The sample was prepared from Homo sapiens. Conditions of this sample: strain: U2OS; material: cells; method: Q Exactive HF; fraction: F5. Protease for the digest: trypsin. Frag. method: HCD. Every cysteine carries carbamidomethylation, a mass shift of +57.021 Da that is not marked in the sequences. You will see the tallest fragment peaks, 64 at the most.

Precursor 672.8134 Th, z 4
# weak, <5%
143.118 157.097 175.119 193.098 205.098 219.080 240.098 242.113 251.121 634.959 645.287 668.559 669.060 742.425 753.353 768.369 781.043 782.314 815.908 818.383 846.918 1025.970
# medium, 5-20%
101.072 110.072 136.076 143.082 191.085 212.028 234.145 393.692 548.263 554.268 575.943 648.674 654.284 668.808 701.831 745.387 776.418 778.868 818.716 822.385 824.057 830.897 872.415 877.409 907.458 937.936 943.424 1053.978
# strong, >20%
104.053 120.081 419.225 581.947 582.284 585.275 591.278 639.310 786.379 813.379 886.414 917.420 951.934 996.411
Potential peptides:
1. SMEYRDVDHRLPGSQMFGYGQSK	secure, 99%
Modifications: none
Chemical formula: C115H174N34O37S2
Calculated mass: 2687.2221 Da
Mass error: +0.9 ppm
Backbone bonds with an ion: 14 of 22
From protein: RNA-binding protein 6 (RBM6, P78332)
Position in protein: 403-425
Measured neutral mass: 2687.224 Da
Residues the ladder does not order: S1-M2, Y4-D6, V7-D8, H9-R10, P12-G13, G20-Q21, S22-K23
Assigned peaks:
mz,ion
101.072,imm(Q)
104.053,imm(M)
110.072,imm(H)
120.081,imm(F)
136.076,imm(Y)
191.085,a2
205.098,internal FG
219.080,b2
234.145,y2
242.113,internal PGS
393.692,y7++
419.225,y4
582.284,y5
591.278,b15+++
634.959,b16+++
639.310,y6
645.287,b10++
668.559,precursor-NH3++++
668.808,precursor-NH3++++ isotope
669.060,precursor-NH3++++ 2nd isotope
701.831,b11++
768.369,y7-H2O
778.868,b13++
781.043,y20+++
782.314,b6
786.379,y7
813.379,b14-H2O++
822.385,b14++
824.057,y21+++
846.918,y15++
877.409,b15-H2O++
886.414,b15++
917.420,y8
943.424,b16-NH3++
951.934,b16++
996.411,b8
1053.978,b18++